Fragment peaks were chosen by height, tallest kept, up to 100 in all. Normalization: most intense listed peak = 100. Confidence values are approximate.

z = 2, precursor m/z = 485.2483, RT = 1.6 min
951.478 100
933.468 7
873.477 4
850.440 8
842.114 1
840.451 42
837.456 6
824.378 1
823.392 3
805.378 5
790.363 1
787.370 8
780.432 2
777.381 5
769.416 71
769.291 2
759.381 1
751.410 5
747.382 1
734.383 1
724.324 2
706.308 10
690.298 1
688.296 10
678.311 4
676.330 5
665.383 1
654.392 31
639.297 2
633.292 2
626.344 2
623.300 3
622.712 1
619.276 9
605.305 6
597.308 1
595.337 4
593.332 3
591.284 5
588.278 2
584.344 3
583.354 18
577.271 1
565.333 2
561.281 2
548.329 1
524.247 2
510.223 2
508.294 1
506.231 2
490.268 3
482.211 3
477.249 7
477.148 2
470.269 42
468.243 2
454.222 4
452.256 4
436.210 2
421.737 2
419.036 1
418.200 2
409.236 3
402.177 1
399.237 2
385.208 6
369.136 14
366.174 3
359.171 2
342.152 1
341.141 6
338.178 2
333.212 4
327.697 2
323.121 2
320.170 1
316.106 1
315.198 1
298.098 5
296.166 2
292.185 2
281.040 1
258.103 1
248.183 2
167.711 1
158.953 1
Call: EADAIHSVK - confident
Molecular formula: C41H68N12O15
Calculated mass: 968.4927 Da
Error: -11.0 ppm
Bond coverage: 8 of 8
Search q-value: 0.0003
From protein: Acyl carrier protein (PDIGIT_LOCUS8051, A0A9W4UHH8)
Protein positions: 85-93
Species: Periconia digitata
Observed mass: 968.482 Da
Marked peaks: {"292.19": "y(5)++", "298.10": "b(3)-H2O", "315.20": "y(3)-H2O", "320.17": "IHS-H2O internal", "327.70": "y(6)++", "333.21": "y(3)", "338.18": "IHS internal", "369.14": "b(4)-H2O", "385.21": "y(7)++", "452.26": "y(4)-H2O", "470.27": "y(4)", "583.35": "y(5)", "619.28": "b(6)-H2O", "654.39": "y(6)", "706.31": "b(7)-H2O", "724.32": "b(7)", "751.41": "y(7)-H2O", "769.42": "y(7)", "805.38": "b(8)-H2O", "823.39": "b(8)", "840.45": "y(8)"}

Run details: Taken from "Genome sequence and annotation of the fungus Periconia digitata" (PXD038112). Organism: Periconia digitata. Recorded for this sample: strain: Y3 (CNCM I-4278); material: mycelium. The proteins had been digested by trypsin. Data acquired on timsTOF Pro.